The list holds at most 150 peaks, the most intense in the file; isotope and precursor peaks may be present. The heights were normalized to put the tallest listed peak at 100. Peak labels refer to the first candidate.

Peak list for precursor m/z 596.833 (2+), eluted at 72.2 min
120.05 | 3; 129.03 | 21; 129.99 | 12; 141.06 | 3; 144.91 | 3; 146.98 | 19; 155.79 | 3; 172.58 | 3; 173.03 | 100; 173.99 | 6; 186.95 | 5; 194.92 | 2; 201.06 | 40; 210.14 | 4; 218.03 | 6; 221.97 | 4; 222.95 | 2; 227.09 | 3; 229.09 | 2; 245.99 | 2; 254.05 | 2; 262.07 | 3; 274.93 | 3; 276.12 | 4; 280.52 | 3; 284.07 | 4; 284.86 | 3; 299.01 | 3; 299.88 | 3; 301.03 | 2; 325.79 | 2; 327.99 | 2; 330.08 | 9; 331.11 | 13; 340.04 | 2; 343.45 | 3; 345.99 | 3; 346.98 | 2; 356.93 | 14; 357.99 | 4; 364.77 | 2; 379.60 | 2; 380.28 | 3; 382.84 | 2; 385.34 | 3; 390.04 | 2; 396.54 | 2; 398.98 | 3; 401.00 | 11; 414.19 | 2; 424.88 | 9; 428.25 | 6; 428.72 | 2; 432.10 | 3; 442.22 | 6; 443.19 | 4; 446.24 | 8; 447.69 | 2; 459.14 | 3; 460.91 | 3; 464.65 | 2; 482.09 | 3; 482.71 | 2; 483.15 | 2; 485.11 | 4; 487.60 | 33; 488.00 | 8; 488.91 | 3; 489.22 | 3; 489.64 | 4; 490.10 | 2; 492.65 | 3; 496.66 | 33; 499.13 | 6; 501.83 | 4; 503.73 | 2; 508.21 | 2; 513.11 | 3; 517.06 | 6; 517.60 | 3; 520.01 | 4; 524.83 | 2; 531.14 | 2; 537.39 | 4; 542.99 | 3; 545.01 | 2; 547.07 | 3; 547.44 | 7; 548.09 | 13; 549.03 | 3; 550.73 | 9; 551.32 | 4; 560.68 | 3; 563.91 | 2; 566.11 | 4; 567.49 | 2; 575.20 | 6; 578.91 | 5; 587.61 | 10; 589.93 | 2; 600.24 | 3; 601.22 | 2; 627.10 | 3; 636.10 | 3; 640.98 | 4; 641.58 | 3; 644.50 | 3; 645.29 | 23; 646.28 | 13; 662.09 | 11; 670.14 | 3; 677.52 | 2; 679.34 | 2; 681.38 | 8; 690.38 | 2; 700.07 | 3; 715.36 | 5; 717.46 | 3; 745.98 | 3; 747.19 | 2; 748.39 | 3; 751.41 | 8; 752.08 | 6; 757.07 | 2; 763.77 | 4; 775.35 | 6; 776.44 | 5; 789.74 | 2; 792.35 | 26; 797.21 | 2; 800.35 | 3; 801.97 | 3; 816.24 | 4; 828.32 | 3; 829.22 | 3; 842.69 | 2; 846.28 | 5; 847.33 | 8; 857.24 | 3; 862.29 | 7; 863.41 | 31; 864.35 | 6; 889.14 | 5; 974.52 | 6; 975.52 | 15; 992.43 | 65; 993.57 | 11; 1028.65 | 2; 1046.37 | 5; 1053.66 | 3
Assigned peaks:
146.98  y1 +K
218.03  y2 +A
331.11  y3 +L
446.24  y4 +D
645.29  y6 +KA
792.35  y7 +F
863.41  y8 +A
992.43  y9 +E
496.66  y9^2
201.06  b2 +SI
330.08  b3 +E
401.00  b4 +A
548.09  b5 +F
862.29  b8 +KAD
975.52  b9 +L
1046.37  b10 +A
129.03  y1-H2O
775.35  y7-NH3
173.03  a2
587.61  precursor-H2O^2
120.05  imm F
549.03  b5+i
864.35  y8+i
993.57  y9+i
Top hit: SIEAFKADLAK
Confidence: 99%
Lower-ranked matches: none found
Modifications: none; Theoretical neutral mass: 1191.6499 Da; Explained intensity: 49%; Bond coverage: 8 of 10; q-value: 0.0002

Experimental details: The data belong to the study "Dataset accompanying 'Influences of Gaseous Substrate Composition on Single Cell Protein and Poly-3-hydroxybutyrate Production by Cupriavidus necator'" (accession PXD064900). Sample species: Cupriavidus necator H16. Cupriavidus necator was grown in bioreactors on different H2:CO2 gas ratios (1:1, 3:1, 8:1) to study single cell protein and PHB production. Cell pellets were sampled on days 0, 1 and 7 for label-free proteomics to compare protein expression across gas ratios and time. enzyme=trypsin. Which instrument? Orbitrap Fusion Lumos. Fragments were measured at unit resolution, so match them within 0.5 m/z.